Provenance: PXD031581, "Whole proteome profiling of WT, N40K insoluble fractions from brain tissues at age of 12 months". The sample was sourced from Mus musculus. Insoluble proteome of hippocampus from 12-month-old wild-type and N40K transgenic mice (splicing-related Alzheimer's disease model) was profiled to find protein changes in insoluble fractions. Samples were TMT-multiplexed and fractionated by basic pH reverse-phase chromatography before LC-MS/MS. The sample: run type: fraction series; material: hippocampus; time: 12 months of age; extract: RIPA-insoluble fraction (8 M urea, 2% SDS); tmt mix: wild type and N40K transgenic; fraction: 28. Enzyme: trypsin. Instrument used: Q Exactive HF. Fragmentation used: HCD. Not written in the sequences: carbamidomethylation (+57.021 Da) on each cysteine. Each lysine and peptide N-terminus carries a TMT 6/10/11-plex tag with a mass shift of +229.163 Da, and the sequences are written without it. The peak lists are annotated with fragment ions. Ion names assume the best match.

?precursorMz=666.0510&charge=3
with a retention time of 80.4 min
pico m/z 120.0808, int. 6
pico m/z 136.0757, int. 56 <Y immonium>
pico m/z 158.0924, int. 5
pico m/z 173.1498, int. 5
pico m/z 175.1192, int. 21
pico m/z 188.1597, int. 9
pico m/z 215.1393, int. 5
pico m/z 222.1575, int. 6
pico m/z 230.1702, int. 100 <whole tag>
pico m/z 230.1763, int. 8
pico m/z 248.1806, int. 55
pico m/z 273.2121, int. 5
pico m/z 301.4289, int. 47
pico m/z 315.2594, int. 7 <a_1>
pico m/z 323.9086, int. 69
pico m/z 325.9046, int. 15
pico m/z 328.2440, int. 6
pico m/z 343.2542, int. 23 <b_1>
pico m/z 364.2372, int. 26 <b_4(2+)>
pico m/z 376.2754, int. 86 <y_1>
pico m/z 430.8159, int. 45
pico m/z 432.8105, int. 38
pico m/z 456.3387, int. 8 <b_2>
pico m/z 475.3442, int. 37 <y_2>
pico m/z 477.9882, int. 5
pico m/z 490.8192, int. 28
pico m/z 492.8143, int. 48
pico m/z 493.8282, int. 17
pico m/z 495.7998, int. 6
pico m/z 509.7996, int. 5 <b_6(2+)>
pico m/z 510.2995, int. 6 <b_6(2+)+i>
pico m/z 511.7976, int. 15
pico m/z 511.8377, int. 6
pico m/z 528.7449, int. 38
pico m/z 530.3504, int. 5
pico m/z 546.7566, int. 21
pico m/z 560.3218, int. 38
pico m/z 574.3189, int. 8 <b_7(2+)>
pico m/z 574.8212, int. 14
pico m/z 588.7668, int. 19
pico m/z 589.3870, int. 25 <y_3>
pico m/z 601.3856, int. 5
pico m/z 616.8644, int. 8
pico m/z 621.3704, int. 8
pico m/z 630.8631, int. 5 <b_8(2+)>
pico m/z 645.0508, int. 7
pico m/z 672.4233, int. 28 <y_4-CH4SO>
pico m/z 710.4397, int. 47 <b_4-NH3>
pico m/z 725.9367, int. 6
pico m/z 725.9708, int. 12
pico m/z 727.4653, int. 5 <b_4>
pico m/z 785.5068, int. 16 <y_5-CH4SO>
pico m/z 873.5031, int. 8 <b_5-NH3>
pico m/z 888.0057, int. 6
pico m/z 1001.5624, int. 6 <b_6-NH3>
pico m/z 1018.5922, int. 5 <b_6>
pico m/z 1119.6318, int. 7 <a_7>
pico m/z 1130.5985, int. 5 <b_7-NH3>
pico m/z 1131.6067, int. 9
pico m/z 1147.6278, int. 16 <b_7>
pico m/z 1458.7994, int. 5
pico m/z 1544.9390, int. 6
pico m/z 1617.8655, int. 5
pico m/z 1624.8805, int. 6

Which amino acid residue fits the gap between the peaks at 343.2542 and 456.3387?
The distance between the peaks is 113.0845, which fits the residue mass of leucine or isoleucine (L/I), 113.0841.

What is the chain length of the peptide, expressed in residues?
The peptide has 12 residues.

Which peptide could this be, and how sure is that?
LLRDYQELM(ox)NVK
Confidence in the match: firm
Lower-ranked matches: none

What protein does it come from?
Keratin, type II cytoskeletal 2 epidermal (KRT2, P35908, Homo sapiens), residues 459 to 470.